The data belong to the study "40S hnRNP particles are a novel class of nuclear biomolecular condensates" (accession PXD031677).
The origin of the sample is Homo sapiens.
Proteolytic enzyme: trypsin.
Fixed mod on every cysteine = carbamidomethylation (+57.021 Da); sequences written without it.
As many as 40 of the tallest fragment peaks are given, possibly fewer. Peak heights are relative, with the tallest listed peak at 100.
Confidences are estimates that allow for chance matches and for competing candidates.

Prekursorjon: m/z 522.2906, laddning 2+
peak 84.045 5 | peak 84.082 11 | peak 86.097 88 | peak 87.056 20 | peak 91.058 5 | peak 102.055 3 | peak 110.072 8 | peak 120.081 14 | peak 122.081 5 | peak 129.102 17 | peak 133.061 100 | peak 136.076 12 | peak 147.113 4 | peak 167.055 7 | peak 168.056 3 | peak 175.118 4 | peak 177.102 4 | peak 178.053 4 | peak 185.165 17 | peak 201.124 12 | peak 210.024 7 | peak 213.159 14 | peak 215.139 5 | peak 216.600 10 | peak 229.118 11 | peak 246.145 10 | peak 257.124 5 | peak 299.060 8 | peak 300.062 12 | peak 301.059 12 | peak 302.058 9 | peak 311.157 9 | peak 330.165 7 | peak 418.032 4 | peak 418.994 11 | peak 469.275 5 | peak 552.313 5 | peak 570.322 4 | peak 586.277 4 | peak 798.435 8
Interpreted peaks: y1+ +N = 133.061; y2+ +I = 246.145; b2+ +VL = 213.159; b5+ +AGQ = 469.275; b6+ +T = 570.322; b8+ +LD = 798.435; y2-NH3+ = 229.118; b6-H2O+ = 552.313; a2+ = 185.165; int(TL) = 215.139; int(AGQ) = 257.124; int(TLD) = 330.165; Q-NH3 immonium = 84.045; L/I immonium = 86.097; N immonium = 87.056
Peptide matches:
  VLAGQTLDIN (99%)
Modifications: none
Theoretical neutral mass: 1042.5659 Da
Matched intensity: 60%
Bond coverage: 5 of 9
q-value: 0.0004
From protein: RNA-binding protein Raly (RALY, Q9UKM9)
Position in protein: 79-88
Organism: Homo sapiens
Peptide ends: one end was not made by the enzyme